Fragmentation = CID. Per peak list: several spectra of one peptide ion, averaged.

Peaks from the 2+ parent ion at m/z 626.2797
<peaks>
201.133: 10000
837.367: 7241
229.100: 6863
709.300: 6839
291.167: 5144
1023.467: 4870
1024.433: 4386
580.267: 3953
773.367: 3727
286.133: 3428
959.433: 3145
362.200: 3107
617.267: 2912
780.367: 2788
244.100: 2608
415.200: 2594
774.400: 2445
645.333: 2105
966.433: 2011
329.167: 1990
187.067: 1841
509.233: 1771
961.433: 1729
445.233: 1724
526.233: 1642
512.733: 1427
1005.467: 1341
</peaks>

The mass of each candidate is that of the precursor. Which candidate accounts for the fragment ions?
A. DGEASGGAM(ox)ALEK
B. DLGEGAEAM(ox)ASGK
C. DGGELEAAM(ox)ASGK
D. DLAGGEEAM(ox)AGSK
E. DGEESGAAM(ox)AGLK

Answer: B
b and y ions that find a matching peak: 0 for A, 10 for B, 5 for C, 6 for D and 0 for E.

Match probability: 0.99
Matched peaks: {"y9": 837.367, "y7": 709.300, "y3": 291.167, "y11": 1023.467, "y6": 580.267, "y9-CH4SO": 773.367, "b3": 286.133, "y11-CH4SO": 959.433, "y4": 362.200, "precursor-H2O 2+": 617.267, "y8": 780.367, "y10": 966.433, "GE internal": 187.067, "y5": 509.233, "y5-CH4SO": 445.233, "y11-H2O": 1005.467}